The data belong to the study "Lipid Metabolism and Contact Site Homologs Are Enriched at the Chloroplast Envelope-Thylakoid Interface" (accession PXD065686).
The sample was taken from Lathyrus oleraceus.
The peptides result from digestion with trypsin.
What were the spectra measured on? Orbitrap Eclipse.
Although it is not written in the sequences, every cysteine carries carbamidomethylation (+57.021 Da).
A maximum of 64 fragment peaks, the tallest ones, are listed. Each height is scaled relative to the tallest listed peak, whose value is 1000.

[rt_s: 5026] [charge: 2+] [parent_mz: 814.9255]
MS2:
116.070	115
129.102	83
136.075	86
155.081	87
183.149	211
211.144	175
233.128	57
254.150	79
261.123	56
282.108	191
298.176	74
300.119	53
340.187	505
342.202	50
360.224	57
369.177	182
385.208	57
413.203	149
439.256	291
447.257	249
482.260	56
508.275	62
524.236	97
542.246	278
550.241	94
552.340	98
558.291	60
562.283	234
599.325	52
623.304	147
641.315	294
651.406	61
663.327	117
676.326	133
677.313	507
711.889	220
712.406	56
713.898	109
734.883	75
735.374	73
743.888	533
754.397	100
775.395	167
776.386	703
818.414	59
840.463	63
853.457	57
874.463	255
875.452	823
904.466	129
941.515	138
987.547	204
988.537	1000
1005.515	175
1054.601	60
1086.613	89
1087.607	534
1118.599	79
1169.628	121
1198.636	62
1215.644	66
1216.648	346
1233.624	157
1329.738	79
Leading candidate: DSPLEVIVVN[Deamidated]DSGGVK
Reliability: 98%
Alternative assignments: nothing close
Matched intensity: 66%
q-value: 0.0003
Order taken from the database: D1-S2, G13-K16
Fragment matches: 129.102: y1-H2O, 183.149: int(PL-CO), 211.144: int(PL), 282.108: b3-H2O, 298.176: int(SPL), 300.119: b3, 340.187: int(PLE), 342.202: int(LEV), 360.224: y4, 385.208: a4, 413.203: b4, 439.256: int(PLEV), 447.257: y5, 524.236: b5-H2O, 542.246: b5, 552.340: int(PLEVI), 562.283: y6, 623.304: b6-H2O, 641.315: b6, 651.406: int(PLEVIV), 677.313: y7, 713.898: y14++, 754.397: b7, 776.386: y8, 853.457: b8, 875.452: y9, 988.537: y10, 1087.607: y11, 1198.636: y12-H2O, 1216.648: y12, 1329.738: y13